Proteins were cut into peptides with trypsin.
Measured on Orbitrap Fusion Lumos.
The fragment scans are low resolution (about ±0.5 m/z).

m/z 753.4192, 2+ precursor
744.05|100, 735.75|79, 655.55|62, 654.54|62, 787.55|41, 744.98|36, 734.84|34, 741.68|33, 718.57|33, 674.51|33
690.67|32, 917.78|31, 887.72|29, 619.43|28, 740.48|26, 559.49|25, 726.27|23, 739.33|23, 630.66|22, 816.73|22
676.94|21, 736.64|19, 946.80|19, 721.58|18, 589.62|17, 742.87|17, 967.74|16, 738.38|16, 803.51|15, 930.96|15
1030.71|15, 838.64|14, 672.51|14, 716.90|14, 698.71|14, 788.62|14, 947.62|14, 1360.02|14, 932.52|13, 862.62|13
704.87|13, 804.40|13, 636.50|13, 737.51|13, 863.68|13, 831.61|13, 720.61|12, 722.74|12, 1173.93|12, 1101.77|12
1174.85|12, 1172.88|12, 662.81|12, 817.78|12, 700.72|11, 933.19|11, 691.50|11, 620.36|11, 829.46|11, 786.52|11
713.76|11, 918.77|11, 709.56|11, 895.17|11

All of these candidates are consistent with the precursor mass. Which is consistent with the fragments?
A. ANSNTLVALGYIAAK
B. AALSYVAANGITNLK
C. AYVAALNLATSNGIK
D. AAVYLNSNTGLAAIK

The peptide is AYVAALNLATSNGIK (C).

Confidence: 0.99
Fragment ions:
precursor-H2O++	744.05
y(7)	690.67
y(9)	917.78
b(9)	887.72
y(6)	619.43
b(8)	816.73
b(6)	589.62
y(10)	1030.71
b(14)	1360.02
y(11)	1101.77
y(12)	1172.88
b(8) isotope	817.78
y(7) isotope	691.50
y(6) isotope	620.36
y(9) isotope	918.77